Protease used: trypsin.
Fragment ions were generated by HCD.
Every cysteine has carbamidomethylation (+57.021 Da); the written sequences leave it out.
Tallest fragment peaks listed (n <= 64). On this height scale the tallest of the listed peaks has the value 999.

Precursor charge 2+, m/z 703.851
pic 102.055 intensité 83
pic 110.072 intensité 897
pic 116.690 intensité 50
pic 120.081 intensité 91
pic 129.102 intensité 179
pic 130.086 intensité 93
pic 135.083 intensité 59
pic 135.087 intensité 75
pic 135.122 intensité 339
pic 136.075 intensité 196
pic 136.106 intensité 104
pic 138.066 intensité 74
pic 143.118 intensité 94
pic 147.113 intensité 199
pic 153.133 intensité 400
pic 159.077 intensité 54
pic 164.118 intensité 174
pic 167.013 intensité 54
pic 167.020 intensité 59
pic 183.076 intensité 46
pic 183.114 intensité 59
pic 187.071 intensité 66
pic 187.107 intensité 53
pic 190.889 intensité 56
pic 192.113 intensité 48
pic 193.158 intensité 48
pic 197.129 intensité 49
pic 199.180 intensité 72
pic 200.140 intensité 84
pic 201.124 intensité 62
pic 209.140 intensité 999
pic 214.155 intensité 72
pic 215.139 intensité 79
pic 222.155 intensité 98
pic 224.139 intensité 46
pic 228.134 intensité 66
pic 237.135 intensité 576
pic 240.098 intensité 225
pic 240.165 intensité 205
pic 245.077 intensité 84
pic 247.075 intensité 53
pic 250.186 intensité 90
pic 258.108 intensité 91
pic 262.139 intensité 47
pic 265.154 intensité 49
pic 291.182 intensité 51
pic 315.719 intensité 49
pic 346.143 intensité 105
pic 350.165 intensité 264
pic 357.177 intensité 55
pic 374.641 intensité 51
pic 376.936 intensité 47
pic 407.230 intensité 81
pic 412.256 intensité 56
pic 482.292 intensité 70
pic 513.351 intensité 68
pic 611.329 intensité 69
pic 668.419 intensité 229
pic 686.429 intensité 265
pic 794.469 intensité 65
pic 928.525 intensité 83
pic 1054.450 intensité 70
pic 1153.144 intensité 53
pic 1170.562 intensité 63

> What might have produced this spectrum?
{"HVMDVVDEELSK(+6)": 0.99}

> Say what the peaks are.
102.06 [immonium E], 110.07 [immonium H], 135.12 [y1-H2O], 136.11 [y1-NH3], 153.13 [y1], 183.11 [internal-LS-H2O], 201.12 [internal-LS], 209.14 [a2], 222.16 [y2-H2O], 237.14 [b2], 240.17 [y2], 245.08 [internal-DE], 247.08 [internal-MD], 346.14 [internal-VMD], 350.17 [b3-H2O], 482.29 [y4], 611.33 [y5], 1054.45 [b9], 1170.56 [y10]

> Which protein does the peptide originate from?
Lon protease homolog, mitochondrial (Lonp1, Q8CGK3), residues 422 to 433.

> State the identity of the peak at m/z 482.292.
Peak m/z 482.292 -> y4: the last 4 residues (ELSK), charge 1+.